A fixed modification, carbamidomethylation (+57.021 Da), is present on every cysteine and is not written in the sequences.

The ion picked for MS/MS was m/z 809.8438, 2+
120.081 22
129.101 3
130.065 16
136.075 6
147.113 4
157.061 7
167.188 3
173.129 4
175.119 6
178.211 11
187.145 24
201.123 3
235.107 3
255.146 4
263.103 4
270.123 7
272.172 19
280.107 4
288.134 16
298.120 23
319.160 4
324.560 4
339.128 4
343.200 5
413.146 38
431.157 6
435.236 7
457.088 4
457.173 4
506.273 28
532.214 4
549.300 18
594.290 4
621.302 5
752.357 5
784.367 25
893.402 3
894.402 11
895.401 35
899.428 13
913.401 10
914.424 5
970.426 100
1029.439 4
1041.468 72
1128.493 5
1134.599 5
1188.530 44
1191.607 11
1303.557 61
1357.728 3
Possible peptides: {"EWDFAGEYDAYPR": "99%"}
Modified residues: none
Monoisotopic mass: 1617.6736 Da
Precursor mass error: -0.3 ppm
Matched intensity: 73%
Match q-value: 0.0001
Neutral mass: 1617.673 Da
Assigned peaks: y1 175.12; y2 272.17; y3 435.24; y4 506.27; y5 621.30; y6 784.37; y7 913.40; y8 970.43; y9 1041.47; y10 1188.53; y11 1303.56; b3 431.16; y2-NH3 255.15; y7-H2O 895.40; b2-H2O 298.12; b3-H2O 413.15; a2 288.13; int. AY 235.11; int. DF 263.10; imm(F) 120.08; imm(Y) 136.08

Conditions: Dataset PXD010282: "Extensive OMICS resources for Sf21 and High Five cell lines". Species in the dataset: Spodoptera frugiperda and Trichoplusia ni. Recorded for this sample: strain: High Five; material: cells; extract: tryptic peptides, high pH reversed-phase prefractionated; method: MaxQuant Andromeda peak list, HCD FTMS. Enzymatic digestion was performed using trypsin. Fragments with a clear isotope pattern were recalculated as singly charged ions.